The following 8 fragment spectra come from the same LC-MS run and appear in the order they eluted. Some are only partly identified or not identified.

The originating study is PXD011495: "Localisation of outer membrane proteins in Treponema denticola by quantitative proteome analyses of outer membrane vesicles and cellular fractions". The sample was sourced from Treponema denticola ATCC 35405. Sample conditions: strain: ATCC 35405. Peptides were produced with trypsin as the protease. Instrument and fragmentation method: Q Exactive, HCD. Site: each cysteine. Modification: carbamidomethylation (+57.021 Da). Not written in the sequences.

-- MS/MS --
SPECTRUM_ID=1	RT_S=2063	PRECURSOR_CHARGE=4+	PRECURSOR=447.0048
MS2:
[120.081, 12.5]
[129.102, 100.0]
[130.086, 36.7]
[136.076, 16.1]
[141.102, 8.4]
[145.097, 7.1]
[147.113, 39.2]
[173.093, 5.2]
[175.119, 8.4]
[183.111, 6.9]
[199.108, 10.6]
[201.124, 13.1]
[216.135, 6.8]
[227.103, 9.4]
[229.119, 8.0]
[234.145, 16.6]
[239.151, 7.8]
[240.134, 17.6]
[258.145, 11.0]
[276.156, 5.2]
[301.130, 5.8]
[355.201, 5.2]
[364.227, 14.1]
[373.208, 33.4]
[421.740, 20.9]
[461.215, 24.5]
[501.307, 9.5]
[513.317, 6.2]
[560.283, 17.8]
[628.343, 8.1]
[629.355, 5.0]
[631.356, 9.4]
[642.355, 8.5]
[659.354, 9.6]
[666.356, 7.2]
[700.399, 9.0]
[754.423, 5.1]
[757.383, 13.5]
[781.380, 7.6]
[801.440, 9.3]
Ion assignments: 129.102 -> y1-H2O, 130.086 -> y1-NH3, 147.113 -> y1, 201.124 -> a2, 229.119 -> b2, 258.145 -> y2-H2O, 276.156 -> y2, 355.201 -> y3-H2O, 373.208 -> y3, 501.307 -> y4, 513.317 -> int. DLRK, 642.355 -> b11++, 700.399 -> y6, 801.440 -> y7
Top candidate: IDLRKDEITAQKPEK with an M+1 precursor
How sure: 99%
Elemental formula: C77H134N22O26
Explained intensity: 51%
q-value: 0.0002

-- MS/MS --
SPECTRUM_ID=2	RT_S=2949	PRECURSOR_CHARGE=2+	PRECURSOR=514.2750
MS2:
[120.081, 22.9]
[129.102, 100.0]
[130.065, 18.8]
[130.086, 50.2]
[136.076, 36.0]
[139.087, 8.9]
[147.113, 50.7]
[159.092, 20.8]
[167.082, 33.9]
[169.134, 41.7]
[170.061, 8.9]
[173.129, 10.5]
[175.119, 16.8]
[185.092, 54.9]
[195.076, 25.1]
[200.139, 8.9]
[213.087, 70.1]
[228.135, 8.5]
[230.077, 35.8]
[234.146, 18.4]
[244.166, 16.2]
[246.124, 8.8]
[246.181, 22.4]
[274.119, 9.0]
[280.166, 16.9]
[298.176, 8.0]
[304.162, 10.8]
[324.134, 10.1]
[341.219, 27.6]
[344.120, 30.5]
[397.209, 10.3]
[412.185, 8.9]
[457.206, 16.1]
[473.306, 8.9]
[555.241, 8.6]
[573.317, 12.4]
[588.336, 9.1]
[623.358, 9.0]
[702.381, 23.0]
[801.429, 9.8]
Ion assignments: 129.102 -> y1-H2O, 130.086 -> y1-NH3, 147.113 -> y1, 185.092 -> a2, 195.076 -> b2-H2O, 213.087 -> b2, 246.181 -> y2, 298.176 -> a3, 344.120 -> int. NDN, 457.206 -> int. LNDN, 473.306 -> y4, 555.241 -> b5, 588.336 -> y5, 702.381 -> y6
Top candidate: [+26.0157]-EGLNDNIVK
How sure: 85%
Other possibilities: something unlisted, 15%
Explained intensity: 52%
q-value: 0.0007

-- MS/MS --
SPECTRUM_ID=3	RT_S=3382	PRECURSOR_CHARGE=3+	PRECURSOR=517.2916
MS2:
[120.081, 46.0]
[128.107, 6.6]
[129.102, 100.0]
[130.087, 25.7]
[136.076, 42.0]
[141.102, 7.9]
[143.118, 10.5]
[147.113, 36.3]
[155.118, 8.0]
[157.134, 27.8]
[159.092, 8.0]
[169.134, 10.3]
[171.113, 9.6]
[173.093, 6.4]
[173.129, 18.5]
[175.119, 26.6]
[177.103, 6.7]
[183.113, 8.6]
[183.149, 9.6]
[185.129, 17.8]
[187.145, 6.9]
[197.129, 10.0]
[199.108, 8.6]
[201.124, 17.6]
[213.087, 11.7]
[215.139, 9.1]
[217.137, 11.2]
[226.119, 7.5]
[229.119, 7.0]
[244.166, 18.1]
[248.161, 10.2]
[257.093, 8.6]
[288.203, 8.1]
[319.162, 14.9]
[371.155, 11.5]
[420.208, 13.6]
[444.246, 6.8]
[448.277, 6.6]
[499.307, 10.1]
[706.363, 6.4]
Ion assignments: 129.102 -> y1-H2O, 130.087 -> y1-NH3, 136.076 -> imm. Y, 147.113 -> y1, 248.161 -> y2, 448.277 -> y4, 706.363 -> y6
Top candidate: IKYPVIEEESLTK with an M+1 precursor
How sure: 80%
Other possibilities: something unlisted, 20%

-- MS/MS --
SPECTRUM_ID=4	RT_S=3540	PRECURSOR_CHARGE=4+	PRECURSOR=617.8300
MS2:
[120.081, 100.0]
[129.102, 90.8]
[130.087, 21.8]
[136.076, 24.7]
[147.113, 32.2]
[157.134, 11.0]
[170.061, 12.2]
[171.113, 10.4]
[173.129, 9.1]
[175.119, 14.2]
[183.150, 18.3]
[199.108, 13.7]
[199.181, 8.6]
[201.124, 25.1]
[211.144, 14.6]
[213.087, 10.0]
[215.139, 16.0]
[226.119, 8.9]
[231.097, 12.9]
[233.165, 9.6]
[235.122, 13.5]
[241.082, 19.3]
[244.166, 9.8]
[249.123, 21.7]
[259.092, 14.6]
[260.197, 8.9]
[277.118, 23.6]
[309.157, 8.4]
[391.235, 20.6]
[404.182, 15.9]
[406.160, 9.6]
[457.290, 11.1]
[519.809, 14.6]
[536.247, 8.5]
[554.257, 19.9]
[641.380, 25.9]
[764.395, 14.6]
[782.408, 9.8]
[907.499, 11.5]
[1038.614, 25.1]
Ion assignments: 120.081 -> imm. F, 129.102 -> y1-H2O, 130.087 -> y1-NH3, 147.113 -> y1, 171.113 -> int. PT-CO, 183.150 -> int. PL-CO, 199.108 -> int. PT, 211.144 -> int. PL, 231.097 -> a2, 235.122 -> int. PH, 241.082 -> b2-H2O, 249.123 -> int. FE-CO, 259.092 -> b2, 260.197 -> y2, 277.118 -> int. FE, 406.160 -> int. FEE, 519.809 -> y9++, 554.257 -> b5-H2O, 641.380 -> y5, 764.395 -> b7-H2O, 782.408 -> b7, 1038.614 -> y9
Top candidate: EENKAPLIFEEEPTAKPHFIK with an M+1 precursor
How sure: 90%
Elemental formula: C114H175N27O34
Explained intensity: 70%
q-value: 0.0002

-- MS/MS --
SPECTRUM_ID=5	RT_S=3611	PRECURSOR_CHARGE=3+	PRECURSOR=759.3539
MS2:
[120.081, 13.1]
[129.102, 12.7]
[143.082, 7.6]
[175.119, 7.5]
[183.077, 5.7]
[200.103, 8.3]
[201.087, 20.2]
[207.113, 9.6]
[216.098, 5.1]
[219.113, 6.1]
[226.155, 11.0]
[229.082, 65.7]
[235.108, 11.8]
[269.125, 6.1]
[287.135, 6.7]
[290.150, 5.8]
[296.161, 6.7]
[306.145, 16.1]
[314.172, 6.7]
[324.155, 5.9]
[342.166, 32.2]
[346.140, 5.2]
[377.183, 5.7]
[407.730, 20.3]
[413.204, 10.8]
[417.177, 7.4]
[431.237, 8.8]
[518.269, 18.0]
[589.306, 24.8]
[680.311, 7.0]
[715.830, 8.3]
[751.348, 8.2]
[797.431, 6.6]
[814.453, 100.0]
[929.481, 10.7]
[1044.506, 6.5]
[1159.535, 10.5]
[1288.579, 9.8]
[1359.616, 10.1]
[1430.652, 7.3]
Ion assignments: 120.081 -> imm. F, 143.082 -> int. AA, 175.119 -> y1, 200.103 -> int. AQ, 201.087 -> a2, 207.113 -> int. SF-CO, 216.098 -> int. QS, 219.113 -> int. FA, 226.155 -> int. PK, 229.082 -> b2, 235.108 -> int. SF, 269.125 -> int. AQS-H2O, 287.135 -> int. AQS, 290.150 -> int. FAA, 306.145 -> int. SFA, 314.172 -> a3, 324.155 -> b3-H2O, 342.166 -> b3, 377.183 -> int. SFAA, 407.730 -> y9++, 413.204 -> b4, 431.237 -> y5, 518.269 -> y6, 589.306 -> y7, 680.311 -> y14++, 715.830 -> y15++, 751.348 -> y16++, 797.431 -> y9-NH3, 814.453 -> y9, 929.481 -> y10, 1044.506 -> y11, 1159.535 -> y12, 1288.579 -> y13, 1359.616 -> y14, 1430.652 -> y15
Top candidate: [+42.0106]-ADIAQSFAAAEDDDPKASGAAGR
How sure: 85%
Other possibilities: something unlisted, 15%
Elemental formula: C94H146N28O38
Explained intensity: 93%
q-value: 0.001

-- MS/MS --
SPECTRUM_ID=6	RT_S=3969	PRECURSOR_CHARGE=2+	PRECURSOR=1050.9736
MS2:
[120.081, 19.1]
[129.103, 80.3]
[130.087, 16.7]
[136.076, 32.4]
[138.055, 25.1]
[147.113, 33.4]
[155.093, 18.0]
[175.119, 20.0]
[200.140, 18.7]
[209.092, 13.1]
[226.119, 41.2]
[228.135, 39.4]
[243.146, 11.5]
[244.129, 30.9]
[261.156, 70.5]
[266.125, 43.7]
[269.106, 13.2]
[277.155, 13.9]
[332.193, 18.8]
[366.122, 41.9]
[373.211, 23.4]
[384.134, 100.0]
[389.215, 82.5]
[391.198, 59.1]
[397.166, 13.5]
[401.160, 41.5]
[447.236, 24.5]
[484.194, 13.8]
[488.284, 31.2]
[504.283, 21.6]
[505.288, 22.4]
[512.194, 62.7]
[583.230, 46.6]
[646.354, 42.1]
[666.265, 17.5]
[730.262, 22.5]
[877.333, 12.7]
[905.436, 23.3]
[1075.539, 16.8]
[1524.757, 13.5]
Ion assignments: 120.081 -> imm. F, 129.103 -> y1-H2O, 130.087 -> y1-NH3, 147.113 -> y1, 228.135 -> int. GLG, 243.146 -> y2-H2O, 244.129 -> y2-NH3, 261.156 -> y2, 266.125 -> int. HQ, 269.106 -> int. MH, 332.193 -> y3, 366.122 -> b3-H2O, 384.134 -> b3, 389.215 -> y4, 397.166 -> int. MHQ, 488.284 -> y5, 512.194 -> b4, 583.230 -> b5, 646.354 -> y7, 666.265 -> b6-CH4SO, 730.262 -> b6, 877.333 -> b7, 905.436 -> y10, 1075.539 -> y12
Top candidate: DMHQAM[+15.9949]FFGLGSDGTVGANK with an M+2 precursor
How sure: 99%
Elemental formula: C89H135N25O30S2
Explained intensity: 69%
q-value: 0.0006

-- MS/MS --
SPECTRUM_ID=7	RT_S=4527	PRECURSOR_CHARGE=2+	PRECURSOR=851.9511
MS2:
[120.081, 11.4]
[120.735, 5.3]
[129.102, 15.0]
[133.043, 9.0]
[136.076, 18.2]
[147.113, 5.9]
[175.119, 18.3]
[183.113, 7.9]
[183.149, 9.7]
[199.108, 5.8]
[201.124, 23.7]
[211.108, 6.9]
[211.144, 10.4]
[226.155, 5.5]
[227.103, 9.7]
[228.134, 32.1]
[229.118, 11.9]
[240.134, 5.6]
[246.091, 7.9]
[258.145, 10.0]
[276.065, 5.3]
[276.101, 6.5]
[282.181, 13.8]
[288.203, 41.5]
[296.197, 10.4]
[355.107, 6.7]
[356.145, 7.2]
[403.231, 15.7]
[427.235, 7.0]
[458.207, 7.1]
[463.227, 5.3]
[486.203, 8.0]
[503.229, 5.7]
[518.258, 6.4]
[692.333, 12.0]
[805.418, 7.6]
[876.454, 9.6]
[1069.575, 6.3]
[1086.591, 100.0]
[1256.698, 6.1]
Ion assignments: 175.119 -> y1, 183.149 -> int. IP-CO, 211.108 -> b2-NH3, 211.144 -> int. IP, 228.134 -> b2, 240.134 -> int. SGI-H2O, 246.091 -> int. NM, 258.145 -> int. SGI, 276.101 -> int. MSG, 282.181 -> int. PLA, 463.227 -> y5, 486.203 -> b5-NH3, 503.229 -> b5, 692.333 -> y7, 805.418 -> y8, 876.454 -> y9, 1086.591 -> y11, 1256.698 -> y13
Top candidate: LNMSGIPLAITQSGSGR with an M+1 precursor
How sure: 99%
Elemental formula: C71H124N22O24S
Explained intensity: 53%
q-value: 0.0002

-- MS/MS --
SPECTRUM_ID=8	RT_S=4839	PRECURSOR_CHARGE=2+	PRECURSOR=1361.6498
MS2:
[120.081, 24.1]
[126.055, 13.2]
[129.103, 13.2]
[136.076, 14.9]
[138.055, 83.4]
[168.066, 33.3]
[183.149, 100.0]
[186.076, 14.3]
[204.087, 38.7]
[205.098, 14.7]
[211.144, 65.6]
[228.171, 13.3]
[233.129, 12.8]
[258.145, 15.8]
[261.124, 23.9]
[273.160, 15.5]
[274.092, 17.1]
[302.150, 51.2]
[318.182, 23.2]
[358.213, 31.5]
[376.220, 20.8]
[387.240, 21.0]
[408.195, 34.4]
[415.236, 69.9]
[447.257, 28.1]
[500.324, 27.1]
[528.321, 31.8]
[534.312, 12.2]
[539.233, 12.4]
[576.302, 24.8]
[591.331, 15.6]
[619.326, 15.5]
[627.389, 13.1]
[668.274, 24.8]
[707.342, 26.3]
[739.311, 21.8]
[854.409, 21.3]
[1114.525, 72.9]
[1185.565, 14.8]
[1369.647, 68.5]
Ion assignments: 120.081 -> imm. F, 129.103 -> y1-H2O, 136.076 -> imm. Y, 183.149 -> int. PI-CO, 205.098 -> b2, 211.144 -> int. PI, 233.129 -> int. PY-CO, 258.145 -> y2-NH3, 261.124 -> int. PY, 302.150 -> b3, 318.182 -> int. IFG, 358.213 -> y3-H2O, 376.220 -> y3, 387.240 -> a4, 408.195 -> int. PYF, 415.236 -> b4, 447.257 -> y4, 528.321 -> int. PIFGI, 539.233 -> int. PYFM, 576.302 -> y5, 591.331 -> a6, 619.326 -> b6, 627.389 -> int. PIFGIV, 668.274 -> int. PYFME, 707.342 -> y6, 739.311 -> int. PYFMEA, 854.409 -> y7, 1114.525 -> y9, 1185.565 -> y10, 1369.647 -> y12
Top candidate: GFPIFGIVNYEDPSAPYFMEATQK with an M+1 precursor
How sure: 90%
Other possibilities: GFPIFGIVN[+0.9840]YEDPSAPYFMEATQK, 5%
A deamidated peptide is hard to tell from a heavier isotope of the unmodified one.
Elemental formula: C128H181N27O37S
Explained intensity: 78%
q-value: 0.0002